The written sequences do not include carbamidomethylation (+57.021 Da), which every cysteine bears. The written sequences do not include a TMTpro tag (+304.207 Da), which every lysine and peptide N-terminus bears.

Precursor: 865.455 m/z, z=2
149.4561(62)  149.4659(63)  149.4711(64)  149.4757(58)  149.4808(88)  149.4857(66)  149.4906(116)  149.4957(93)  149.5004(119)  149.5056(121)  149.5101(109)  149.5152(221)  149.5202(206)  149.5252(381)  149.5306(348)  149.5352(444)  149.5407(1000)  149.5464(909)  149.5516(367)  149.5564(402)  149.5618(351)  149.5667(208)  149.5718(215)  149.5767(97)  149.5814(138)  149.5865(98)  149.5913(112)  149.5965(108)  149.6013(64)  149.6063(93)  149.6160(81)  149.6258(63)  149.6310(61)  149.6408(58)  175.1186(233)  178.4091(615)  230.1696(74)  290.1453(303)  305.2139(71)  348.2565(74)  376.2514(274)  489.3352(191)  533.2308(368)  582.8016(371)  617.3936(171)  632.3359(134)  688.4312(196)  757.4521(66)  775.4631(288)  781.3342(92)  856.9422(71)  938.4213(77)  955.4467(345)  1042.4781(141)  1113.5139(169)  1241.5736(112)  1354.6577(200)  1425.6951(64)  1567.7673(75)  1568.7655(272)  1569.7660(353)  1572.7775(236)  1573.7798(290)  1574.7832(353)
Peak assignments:
- 175.1186: y1
- 290.1453: y2
- 533.2308: y4
- 955.4467: y8
- 1042.4781: y9
- 1113.5139: y10
- 1241.5736: y11
- 1354.6577: y12
- 376.2514: b1
- 489.3352: b2
- 617.3936: b3
- 688.4312: b4
- 775.4631: b5
- 938.4213: y8-NH3
- 757.4521: b5-H2O
- 348.2565: a1
- 856.9422: p-NH3++
- 305.2139: cleaved tag
Putative IDs:
  ALQASPPLDQDDR (99%)
Source protein: Tight junction protein 2 (TJP2, Q9UDY2) | Position in protein: 126-138 | Observed mass: 1728.895 Da | Termini: one end was not made by the enzyme | Order taken from the database: P6-D9, Q10-D11

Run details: The biological material was derived from Homo sapiens. Conditions of this sample: strain: HCT116; material: cell lysate; extract: soluble fraction after 48-58 °C heat gradient; multiplexed treatments: water control, O-acetyl-ADP-ribose, ADP-ribose, nicotinamide, NAD, AMP (1 mM each). Protease: trypsin. Instrument: Orbitrap Fusion Lumos, HCD.